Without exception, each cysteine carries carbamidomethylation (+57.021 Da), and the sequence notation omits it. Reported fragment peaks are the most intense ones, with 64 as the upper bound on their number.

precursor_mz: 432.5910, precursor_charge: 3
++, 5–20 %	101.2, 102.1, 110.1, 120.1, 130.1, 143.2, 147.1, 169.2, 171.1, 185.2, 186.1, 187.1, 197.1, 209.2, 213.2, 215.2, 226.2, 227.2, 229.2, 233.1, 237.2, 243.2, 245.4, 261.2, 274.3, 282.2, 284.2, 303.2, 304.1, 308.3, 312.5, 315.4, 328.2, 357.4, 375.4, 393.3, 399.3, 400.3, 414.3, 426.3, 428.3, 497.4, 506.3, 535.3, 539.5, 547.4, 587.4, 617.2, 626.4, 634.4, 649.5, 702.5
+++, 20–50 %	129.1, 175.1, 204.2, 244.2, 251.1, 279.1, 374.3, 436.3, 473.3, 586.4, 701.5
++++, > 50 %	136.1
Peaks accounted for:
| m/z | ion |
|---|---|
| 147.1 | y(1) |
| 244.2 | y(2) |
| 315.4 | y(3) |
| 428.3 | y(4) |
| 226.2 | b(2) |
| 426.3 | b(4) |
| 497.4 | b(5) |
| 626.4 | b(6) |
| 129.1 | y(1)-18 |
| 539.5 | y(5)-18 |
| 209.2 | b(2)-17 |
| 101.2 | a(1) |
Interpretation: KPTVAELELAPK, probability 99%
Modifications: none; Calculated mass: 1294.7497 Da; Error: +1.2 ppm; Share of listed intensity explained: 17%; Backbone bonds with an ion: 8 of 11; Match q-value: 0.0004; Protein match: Zn-finger, RING domain containing protein (TGME49_278490, A0A125YVE3); Protein positions: 128-139; Taxon: Toxoplasma gondii; Precursor neutral mass: 1294.751 Da

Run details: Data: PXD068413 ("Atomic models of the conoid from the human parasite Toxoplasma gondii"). Organism of origin: Toxoplasma gondii. Digestion of the proteins employed trypsin. MS instrument: Orbitrap Eclipse. The fragment scans are low resolution (about ±0.5 m/z).